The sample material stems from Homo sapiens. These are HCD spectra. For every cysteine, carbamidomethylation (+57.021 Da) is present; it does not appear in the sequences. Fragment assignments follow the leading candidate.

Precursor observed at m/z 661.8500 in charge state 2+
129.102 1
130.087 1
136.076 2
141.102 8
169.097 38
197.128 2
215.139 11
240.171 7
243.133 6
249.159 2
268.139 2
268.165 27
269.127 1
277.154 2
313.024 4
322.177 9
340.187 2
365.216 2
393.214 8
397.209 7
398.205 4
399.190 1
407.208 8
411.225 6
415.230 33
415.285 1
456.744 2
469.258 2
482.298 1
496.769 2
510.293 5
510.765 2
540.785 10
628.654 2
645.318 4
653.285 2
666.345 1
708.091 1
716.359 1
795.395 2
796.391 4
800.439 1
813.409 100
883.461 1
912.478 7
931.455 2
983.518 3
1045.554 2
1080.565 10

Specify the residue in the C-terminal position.
K = lysine.

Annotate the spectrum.
- 415.23: y4
- 645.32: y6
- 716.36: y7
- 813.41: y8
- 407.21: y8(2+)
- 912.48: y9
- 456.74: y9(2+)
- 983.52: y10
- 1080.57: y11
- 540.79: y11(2+)
- 243.13: b2
- 340.19: b3
- 411.23: b4
- 510.29: b5
- 129.10: y1-18
- 130.09: y1-17
- 398.21: y4-17
- 795.40: y8-18
- 796.39: y8-17
- 322.18: b3-18
- 393.21: b4-18
- 215.14: a2
- 482.30: a5
- 141.10: internal PA-28
- 169.10: internal PA
- 197.13: internal VP
- 268.17: internal PAV
- 269.13: internal PGN
- 365.22: internal PAVP
- 399.19: internal PATE

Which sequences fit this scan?
ELPAVPATEPGNK (confident)

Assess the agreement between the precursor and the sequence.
-1.8 ppm, based on a calculated m/z of 661.8512.